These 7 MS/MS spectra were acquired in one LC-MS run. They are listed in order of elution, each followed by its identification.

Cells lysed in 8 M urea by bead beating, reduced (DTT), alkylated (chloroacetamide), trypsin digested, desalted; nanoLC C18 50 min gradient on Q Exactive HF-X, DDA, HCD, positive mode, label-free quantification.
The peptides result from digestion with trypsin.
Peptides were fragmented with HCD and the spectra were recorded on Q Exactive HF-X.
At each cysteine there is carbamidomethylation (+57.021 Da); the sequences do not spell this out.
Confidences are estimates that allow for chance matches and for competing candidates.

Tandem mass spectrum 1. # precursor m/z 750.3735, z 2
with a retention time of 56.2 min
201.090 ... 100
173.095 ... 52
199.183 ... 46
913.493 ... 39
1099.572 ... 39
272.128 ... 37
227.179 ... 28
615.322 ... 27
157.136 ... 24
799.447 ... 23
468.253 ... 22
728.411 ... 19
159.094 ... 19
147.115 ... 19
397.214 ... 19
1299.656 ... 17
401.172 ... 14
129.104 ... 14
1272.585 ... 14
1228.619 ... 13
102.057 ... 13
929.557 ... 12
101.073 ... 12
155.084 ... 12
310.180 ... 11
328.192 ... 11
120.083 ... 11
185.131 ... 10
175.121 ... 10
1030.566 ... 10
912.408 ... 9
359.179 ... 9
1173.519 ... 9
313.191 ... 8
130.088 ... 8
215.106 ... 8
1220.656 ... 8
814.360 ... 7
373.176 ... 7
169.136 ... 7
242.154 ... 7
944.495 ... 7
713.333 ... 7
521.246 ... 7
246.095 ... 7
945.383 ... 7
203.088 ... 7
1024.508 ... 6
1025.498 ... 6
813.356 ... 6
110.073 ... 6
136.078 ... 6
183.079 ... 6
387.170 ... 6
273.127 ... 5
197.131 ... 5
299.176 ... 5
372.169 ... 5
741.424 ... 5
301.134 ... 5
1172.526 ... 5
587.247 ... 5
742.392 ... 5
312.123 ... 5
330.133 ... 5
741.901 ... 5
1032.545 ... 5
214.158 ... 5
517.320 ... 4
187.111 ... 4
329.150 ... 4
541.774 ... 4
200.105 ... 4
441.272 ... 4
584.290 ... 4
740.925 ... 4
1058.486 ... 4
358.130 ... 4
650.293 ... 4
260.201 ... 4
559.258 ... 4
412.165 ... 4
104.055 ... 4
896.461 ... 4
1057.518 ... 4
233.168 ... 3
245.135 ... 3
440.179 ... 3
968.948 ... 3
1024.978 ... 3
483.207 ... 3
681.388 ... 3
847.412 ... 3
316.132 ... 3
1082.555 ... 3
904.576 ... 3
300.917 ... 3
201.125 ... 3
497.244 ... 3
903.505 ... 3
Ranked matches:
#1 AEAEWNALFASYK	0.99
PTMs: none
Chemical formula: C70H98N16O21
Bond coverage: 11 of 12
Protein's organism: Brochothrix thermosphacta
Observed mass: 1498.732 Da
Peak identities: 102.057 imm E, 120.083 imm F, 129.104 y1-H2O, 130.088 y1-NH3, 136.078 imm Y, 147.115 y1, 157.136 int. AL-CO, 159.094 imm W, 173.095 a2, 183.079 b2-H2O, 185.131 int. AL, 201.090 b2, 272.128 b3, 299.176 int. NAL, 301.134 int. WN, 310.180 y2, 312.123 int. EAE-H2O, 316.132 int. EW, 330.133 int. EAE, 372.169 int. WNA, 373.176 a4, 387.170 int. AEW, 397.214 y3, 401.172 b4, 468.253 y4, 541.774 y9-NH3²⁺, 615.322 y5, 728.411 y6, 799.447 y7, 896.461 y8-NH3, 913.493 y8, 1082.555 y9-NH3, 1099.572 y9, 1228.619 y10, 1299.656 y11

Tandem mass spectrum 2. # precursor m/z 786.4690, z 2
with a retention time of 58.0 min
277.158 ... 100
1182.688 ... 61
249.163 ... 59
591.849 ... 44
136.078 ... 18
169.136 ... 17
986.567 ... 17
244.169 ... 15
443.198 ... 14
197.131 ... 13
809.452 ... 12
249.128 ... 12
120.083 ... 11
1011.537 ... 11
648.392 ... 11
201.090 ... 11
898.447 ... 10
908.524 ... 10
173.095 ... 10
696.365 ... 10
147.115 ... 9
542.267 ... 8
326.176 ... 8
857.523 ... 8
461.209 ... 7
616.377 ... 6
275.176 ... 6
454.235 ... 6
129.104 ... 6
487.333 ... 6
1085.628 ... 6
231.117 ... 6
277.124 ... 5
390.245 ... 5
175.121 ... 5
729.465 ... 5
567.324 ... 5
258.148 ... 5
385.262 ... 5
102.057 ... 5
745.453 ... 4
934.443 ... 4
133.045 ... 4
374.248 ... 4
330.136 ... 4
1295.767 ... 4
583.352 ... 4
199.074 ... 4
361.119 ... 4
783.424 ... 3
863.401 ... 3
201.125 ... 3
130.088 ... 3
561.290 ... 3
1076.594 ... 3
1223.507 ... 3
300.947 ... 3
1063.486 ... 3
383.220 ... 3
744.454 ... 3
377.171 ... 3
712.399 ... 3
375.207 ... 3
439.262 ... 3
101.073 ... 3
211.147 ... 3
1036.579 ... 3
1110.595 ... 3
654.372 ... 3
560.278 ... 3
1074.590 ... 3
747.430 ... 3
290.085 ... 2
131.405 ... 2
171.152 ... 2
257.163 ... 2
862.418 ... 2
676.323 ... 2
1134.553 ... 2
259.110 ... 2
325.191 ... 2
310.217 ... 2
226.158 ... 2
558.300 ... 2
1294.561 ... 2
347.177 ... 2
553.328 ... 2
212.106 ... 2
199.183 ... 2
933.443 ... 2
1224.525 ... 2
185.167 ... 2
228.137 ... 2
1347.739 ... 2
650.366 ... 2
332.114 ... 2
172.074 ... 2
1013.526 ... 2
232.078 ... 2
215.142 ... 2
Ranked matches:
#1 LYIPVEQLELVQK	0.99
PTMs: none
Chemical formula: C74H122N16O21
Bond coverage: 11 of 12
Protein's organism: Brochothrix thermosphacta
Observed mass: 1570.923 Da
Peak identities: 101.073 imm Q, 102.057 imm E, 129.104 y1-H2O, 130.088 y1-NH3, 136.078 imm Y, 147.115 y1, 169.136 int. PV-CO, 197.131 int. PV, 211.147 int. IP, 228.137 int. VQ, 249.163 a2, 257.163 y2-H2O, 258.148 y2-NH3, 275.176 y2, 277.158 b2, 310.217 int. IPV, 326.176 int. PVE, 374.248 y3, 390.245 b3, 439.262 int. IPVE, 454.235 int. PVEQ, 487.333 y4, 567.324 int. PVEQL, 591.849 y10²⁺, 616.377 y5, 648.392 y11²⁺, 696.365 int. PVEQLE, 729.465 y6, 857.523 y7, 986.567 y8, 1085.628 y9, 1182.688 y10, 1295.767 y11

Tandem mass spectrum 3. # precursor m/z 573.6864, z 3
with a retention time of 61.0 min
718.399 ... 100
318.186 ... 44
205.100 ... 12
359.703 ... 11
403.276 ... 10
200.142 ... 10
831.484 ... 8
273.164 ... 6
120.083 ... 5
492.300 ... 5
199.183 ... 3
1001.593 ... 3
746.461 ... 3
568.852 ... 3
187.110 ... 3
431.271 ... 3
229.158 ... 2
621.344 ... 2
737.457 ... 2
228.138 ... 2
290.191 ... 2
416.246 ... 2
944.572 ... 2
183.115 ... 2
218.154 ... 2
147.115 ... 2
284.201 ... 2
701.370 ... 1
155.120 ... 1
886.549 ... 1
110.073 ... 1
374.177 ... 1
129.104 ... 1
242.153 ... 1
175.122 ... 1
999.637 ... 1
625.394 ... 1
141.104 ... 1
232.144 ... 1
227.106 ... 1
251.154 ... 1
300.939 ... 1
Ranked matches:
#1 NIELIHLQTALAALAK	0.90
PTMs: none
Chemical formula: C78H135N21O22
Bond coverage: 7 of 15
Protein's organism: Brochothrix thermosphacta
Observed mass: 1718.037 Da
Peak identities: 110.073 imm H, 129.104 y1-H2O, 147.115 y1, 200.142 a2, 218.154 y2, 228.138 b2, 568.852 y11²⁺, 625.394 y12²⁺, 737.457 y14-H2O²⁺, 746.461 y14²⁺, 886.549 y9, 999.637 y10

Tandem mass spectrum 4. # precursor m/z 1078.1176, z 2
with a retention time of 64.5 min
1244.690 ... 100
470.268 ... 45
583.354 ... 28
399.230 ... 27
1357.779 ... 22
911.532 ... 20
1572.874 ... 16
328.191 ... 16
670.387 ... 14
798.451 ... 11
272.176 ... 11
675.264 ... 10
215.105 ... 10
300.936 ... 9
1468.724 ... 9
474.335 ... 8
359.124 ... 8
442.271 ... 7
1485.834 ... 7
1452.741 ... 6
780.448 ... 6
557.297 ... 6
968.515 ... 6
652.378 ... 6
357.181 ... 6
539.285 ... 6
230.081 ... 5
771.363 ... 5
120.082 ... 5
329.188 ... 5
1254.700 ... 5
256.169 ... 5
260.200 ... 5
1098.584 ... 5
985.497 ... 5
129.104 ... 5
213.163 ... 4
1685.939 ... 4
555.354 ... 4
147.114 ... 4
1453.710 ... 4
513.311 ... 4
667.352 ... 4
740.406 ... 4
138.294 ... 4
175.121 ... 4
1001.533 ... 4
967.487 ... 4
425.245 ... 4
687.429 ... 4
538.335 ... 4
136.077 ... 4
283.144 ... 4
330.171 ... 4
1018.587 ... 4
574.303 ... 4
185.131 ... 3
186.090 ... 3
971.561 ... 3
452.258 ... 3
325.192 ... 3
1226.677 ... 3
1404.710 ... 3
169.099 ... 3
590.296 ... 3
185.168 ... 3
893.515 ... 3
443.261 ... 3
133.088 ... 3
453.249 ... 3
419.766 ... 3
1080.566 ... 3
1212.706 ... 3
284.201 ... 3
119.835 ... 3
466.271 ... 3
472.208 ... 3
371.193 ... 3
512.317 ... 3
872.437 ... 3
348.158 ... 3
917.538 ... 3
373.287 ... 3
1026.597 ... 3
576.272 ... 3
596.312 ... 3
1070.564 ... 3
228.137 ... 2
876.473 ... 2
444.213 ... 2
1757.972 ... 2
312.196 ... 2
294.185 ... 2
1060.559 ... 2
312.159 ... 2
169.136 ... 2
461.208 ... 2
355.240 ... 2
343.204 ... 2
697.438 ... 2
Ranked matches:
#1 DVLAALSQLPETTENVTLIK	0.99
PTMs: none
Chemical formula: C95H163N23O33
Bond coverage: 14 of 19
Protein's organism: Brochothrix thermosphacta
Observed mass: 2154.221 Da
Peak identities: 129.104 y1-H2O, 147.114 y1, 185.131 int. LA, 185.168 int. VL-CO, 213.163 int. VL, 215.105 b2, 256.169 int. LAA, 260.200 y2, 284.201 int. VLA, 328.191 b3, 329.188 int. LSQ, 343.204 int. AALS, 355.240 int. VLAA, 373.287 y3, 399.230 b4, 442.271 a5, 444.213 int. TENV, 452.258 b5-H2O, 470.268 b5, 474.335 y4, 555.354 a6, 583.354 b6, 652.378 b7-H2O, 670.387 b7, 798.451 b8, 893.515 b9-H2O, 911.532 b9, 917.538 y8, 1018.587 y9, 1226.677 y11-H2O, 1244.690 y11, 1357.779 y12, 1485.834 y13, 1572.874 y14, 1685.939 y15

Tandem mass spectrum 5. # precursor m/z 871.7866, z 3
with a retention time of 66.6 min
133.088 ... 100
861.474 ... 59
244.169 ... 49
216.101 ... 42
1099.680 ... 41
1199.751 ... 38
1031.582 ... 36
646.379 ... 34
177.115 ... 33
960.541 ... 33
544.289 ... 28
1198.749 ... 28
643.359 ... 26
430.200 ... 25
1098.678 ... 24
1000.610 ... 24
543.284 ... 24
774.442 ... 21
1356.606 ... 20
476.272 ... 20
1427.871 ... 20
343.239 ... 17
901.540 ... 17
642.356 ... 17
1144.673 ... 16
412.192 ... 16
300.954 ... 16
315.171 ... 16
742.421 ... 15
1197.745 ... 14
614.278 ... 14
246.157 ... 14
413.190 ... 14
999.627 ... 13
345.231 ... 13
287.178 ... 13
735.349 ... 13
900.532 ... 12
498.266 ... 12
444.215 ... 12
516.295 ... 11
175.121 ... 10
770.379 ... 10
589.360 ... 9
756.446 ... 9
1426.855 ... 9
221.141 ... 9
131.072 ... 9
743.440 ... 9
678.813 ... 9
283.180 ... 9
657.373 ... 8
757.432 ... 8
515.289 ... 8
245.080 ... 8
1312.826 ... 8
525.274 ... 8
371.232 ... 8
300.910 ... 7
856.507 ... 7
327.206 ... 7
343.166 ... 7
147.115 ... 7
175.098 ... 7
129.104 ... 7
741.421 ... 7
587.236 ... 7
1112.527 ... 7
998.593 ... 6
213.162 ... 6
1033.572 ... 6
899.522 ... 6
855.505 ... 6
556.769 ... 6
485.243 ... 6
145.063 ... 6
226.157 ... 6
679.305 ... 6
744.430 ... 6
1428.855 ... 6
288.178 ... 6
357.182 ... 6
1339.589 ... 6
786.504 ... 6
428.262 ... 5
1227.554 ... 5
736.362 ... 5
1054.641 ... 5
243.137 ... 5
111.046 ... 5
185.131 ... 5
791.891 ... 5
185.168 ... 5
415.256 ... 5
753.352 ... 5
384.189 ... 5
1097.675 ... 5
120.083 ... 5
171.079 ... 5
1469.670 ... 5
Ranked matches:
#1 IENQEGVDNIDEILAVSQGLMVAR	0.90
PTMs: none
Chemical formula: C110H185N31O40S
Bond coverage: 19 of 23
Protein's organism: Brochothrix thermosphacta
Observed mass: 2612.338 Da
Peak identities: 175.121 y1, 243.137 b2, 246.157 y2, 315.171 int. VSQ, 343.166 int. DNI, 345.231 y3, 357.182 b3, 371.232 int. LAVS, 476.272 y4, 485.243 b4, 516.295 y10²⁺, 589.360 y5, 614.278 b5, 646.379 y6, 742.421 y14-H2O²⁺, 753.352 b7-NH3, 770.379 b7, 774.442 y7, 861.474 y8, 960.541 y9, 1031.582 y10, 1112.527 b10, 1144.673 y11, 1227.554 b11, 1339.589 b12-NH3, 1356.606 b12

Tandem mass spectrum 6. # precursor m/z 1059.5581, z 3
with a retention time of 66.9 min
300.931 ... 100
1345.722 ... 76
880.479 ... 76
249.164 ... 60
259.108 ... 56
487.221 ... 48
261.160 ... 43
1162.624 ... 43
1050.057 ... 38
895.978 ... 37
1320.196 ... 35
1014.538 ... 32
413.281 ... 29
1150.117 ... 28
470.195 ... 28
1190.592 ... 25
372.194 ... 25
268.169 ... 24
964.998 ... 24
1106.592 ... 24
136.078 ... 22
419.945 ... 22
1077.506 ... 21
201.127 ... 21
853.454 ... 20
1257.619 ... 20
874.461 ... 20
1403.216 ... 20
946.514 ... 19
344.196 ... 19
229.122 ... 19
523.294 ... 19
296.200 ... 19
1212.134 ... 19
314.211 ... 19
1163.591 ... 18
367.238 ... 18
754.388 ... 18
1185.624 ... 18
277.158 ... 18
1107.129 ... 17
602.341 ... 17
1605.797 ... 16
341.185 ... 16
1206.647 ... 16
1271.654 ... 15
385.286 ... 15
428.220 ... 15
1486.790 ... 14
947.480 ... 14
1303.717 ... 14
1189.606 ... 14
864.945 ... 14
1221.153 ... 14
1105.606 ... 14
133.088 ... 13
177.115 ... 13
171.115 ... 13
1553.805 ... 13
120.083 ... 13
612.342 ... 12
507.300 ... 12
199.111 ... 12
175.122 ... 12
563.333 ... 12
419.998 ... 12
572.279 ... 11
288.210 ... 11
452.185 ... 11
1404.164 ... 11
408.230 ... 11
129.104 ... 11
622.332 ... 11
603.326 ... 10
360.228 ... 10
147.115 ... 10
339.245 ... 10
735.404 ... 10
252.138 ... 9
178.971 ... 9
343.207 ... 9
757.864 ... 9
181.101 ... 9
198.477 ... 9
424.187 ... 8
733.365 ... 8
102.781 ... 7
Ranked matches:
#1 SGNLDPAVVPYLMEKENLTAAEVIDVFNK	0.90
PTMs: none
Chemical formula: C142H226N34O46S
Bond coverage: 12 of 28
Protein's organism: Brochothrix thermosphacta
Observed mass: 3175.652 Da
Peak identities: 120.083 imm F, 129.104 y1-H2O, 136.078 imm Y, 147.115 y1, 259.108 b3, 261.160 y2, 268.169 int. PAV, 296.200 int. VVP, 344.196 a4, 367.238 int. PAVV, 372.194 b4, 408.230 y3, 470.195 b5-NH3, 487.221 b5, 507.300 y4, 622.332 y5, 754.388 b8, 853.454 b9, 1105.606 y10, 1162.624 y20²⁺, 1163.591 b22-NH3²⁺, 1206.647 y11, 1212.134 y21²⁺, 1345.722 y24²⁺

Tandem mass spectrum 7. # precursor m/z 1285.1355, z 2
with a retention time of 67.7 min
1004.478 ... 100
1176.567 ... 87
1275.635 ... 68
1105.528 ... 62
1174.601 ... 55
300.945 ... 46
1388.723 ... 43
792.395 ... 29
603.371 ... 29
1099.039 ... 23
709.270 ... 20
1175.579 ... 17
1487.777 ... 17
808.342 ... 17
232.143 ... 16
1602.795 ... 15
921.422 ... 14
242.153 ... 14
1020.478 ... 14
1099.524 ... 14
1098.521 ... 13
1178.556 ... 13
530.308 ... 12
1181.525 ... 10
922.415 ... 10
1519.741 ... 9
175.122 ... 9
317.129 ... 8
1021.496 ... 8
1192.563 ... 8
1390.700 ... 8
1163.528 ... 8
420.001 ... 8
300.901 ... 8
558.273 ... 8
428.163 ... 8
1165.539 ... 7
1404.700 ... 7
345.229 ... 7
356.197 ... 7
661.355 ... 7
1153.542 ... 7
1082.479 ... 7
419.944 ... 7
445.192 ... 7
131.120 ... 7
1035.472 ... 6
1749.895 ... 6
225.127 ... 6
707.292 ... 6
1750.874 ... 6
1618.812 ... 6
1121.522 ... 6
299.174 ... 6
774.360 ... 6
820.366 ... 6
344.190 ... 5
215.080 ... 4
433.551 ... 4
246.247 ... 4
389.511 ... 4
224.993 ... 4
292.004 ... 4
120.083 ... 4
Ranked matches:
#1 IQGGW[Oxidation]FDFDVIVATPDMMGQIGR	0.99
PTMs: oxidation on W5
Chemical formula: C115H173N29O34S2
Bond coverage: 18 of 22
Protein's organism: Brochothrix thermosphacta
Observed mass: 2568.256 Da
Peak identities: 120.083 imm F, 175.122 y1, 225.127 b2-NH3, 232.143 y2, 242.153 b2, 299.174 b3, 317.129 int. GGW[Oxidation], 345.229 y3, 356.197 b4, 445.192 int. QGGW[Oxidation], 530.308 y5, 558.273 b5, 661.355 y6, 792.395 y7, 820.366 b7, 1004.478 y9, 1082.479 b9, 1098.521 y19-H2O²⁺, 1099.039 y19-NH3²⁺, 1105.528 y10, 1153.542 a10, 1163.528 b10-H2O, 1176.567 y11, 1181.525 b10, 1275.635 y12, 1388.723 y13, 1487.777 y14, 1602.795 y15, 1749.895 y16